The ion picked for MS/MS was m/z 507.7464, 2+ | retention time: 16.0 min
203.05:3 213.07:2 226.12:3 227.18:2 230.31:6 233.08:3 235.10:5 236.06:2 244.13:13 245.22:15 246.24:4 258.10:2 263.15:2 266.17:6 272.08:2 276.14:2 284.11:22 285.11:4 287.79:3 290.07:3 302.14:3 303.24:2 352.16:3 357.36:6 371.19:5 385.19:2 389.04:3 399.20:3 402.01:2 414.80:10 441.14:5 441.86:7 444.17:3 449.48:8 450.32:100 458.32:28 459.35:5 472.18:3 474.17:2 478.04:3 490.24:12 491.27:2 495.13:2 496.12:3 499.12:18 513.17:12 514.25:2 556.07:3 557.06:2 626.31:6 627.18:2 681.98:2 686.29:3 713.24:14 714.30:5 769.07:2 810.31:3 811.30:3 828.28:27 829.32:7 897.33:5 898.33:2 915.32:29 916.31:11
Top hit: VSDSINDHK
Match probability: 99%
Mods: none
Calculated mass: 1013.4778 Da
Precursor mass error: +0.5 ppm
Explained intensity: 42%
Backbone bonds with an ion: 7 of 8
Taxon: Bacillus subtilis
Residues the ladder does not order: H8-K9
Annotated peaks: 915.32 y8, 458.32 y8++, 828.28 y7, 284.11 y2, 713.24 y6 or b7-H2O, 513.17 y4, 916.31 y8 iso1, 414.80 y7++, 829.32 y7 iso1, 626.31 y5, 266.17 y2-H2O, 897.33 y8-H2O, 302.14 b3, 399.20 y3, 811.30 y7-NH3, 810.31 y7-H2O, 496.12 y4-NH3, 389.04 b4, 514.25 y4 iso1, 495.13 y4-H2O, 627.18 y5 iso1

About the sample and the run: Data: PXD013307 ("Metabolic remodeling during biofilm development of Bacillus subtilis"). Sampled organism(s): Bacillus subtilis subsp. subtilis NCIB 3610 = ATCC 6051 = DSM 10. Conditions of this sample: strain: NCIB 3610; material: pellicle biofilm cells; time: 28 h. Proteins were cut into peptides with trypsin. Tandem mass spectra were obtained by HCD. Low-resolution MS/MS; allow 0.5 m/z on fragment masses.